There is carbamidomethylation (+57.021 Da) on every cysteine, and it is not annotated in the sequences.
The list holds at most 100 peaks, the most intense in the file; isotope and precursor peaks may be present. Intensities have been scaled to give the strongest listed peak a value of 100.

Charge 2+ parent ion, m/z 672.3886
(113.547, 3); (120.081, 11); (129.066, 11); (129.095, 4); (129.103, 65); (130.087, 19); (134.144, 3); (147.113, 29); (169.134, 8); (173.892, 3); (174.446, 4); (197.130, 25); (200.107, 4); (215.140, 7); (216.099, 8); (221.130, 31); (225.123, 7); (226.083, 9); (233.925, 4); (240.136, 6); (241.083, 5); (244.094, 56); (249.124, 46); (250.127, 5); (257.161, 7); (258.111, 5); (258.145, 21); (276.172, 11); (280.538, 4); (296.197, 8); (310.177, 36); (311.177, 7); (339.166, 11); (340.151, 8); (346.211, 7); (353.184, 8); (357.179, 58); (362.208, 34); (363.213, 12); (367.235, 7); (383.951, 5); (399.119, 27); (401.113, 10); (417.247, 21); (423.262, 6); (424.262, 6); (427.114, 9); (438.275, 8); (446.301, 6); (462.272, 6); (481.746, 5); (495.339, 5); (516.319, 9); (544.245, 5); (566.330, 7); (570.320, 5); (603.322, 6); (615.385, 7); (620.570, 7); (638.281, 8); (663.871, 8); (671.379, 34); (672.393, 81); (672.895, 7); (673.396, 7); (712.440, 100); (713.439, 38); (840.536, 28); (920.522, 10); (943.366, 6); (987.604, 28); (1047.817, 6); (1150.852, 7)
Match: NELFKPVVAAQK (prob. 0.99)
Chemical formula: C62H102N16O17; Monoisotopic mass: 1342.7609 Da; Precursor mass error: +1.3 ppm; Matched intensity: 63%; Cleavages seen: 9 of 11; From protein: Zinc finger CCCH domain-containing protein 15 (ZC3H15, Q8WU90); Location: 82-93; Species: Homo sapiens
Fragment annotation:
m/z 147.113: y1+
m/z 346.211: y3+
m/z 417.247: y4+
m/z 516.319: y5+
m/z 615.385: y6+
m/z 712.440: y7+
m/z 840.536: y8+
m/z 987.604: y9+
m/z 244.094: b2+
m/z 357.179: b3+
m/z 129.103: y1-H2O+
m/z 130.087: y1-NH3+
m/z 257.161: y2-H2O+
m/z 258.145: y2-NH3+
m/z 226.083: b2-H2O+
m/z 339.166: b3-H2O+
m/z 340.151: b3-NH3+
m/z 216.099: a2+
m/z 663.871: precursor-NH3++
m/z 672.393: precursor++
m/z 169.134: PV-CO internal
m/z 197.130: PV internal
m/z 276.172: FK internal
m/z 296.197: PVV internal
m/z 367.235: PVVA internal
m/z 438.275: PVVAA internal
m/z 566.330: PVVAAQ internal
m/z 120.081: immonium F
m/z 672.895: precursor++ isotope
m/z 673.396: precursor++ 2nd isotope
m/z 713.439: y7+ isotope

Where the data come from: The sample derives from Homo sapiens. Acquired with HCD fragmentation.